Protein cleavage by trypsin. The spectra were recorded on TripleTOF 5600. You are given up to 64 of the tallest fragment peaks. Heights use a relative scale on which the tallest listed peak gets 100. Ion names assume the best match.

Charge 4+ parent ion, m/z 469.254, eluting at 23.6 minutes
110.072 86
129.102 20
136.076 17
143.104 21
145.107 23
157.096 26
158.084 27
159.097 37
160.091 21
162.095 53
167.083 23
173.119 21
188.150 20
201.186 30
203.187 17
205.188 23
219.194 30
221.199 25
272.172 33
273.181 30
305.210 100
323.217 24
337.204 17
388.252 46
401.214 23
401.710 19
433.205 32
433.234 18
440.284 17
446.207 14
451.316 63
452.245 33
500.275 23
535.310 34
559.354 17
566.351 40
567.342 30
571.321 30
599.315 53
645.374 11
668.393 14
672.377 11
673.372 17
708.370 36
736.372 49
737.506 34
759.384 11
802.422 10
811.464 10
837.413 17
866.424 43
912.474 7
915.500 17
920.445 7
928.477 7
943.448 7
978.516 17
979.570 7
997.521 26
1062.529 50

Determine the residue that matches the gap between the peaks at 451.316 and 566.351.
The two peaks differ by 115.035; this matches aspartate (D), residue mass 115.027.

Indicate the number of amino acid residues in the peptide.
Residue count: 10.

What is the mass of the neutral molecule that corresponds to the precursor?
Neutral mass: 1872.987 Da; formula: (m/z − 1.00728) × 4.

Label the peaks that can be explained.
451.32 (y1) | 566.35 (y2) | 452.25 (b1) | 599.32 (b2) | 736.37 (b3) | 433.21 (b4^2+) | 978.52 (b5) | 672.38 (b3-CH4SO) | 571.32 (a2) | 708.37 (a3) | 110.07 (imm H) | 305.21 (cleaved tag)

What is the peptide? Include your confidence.
* [iTRAQ8plex]-M[Oxidation]FHELTQTDK[iTRAQ8plex] (confident, 99%)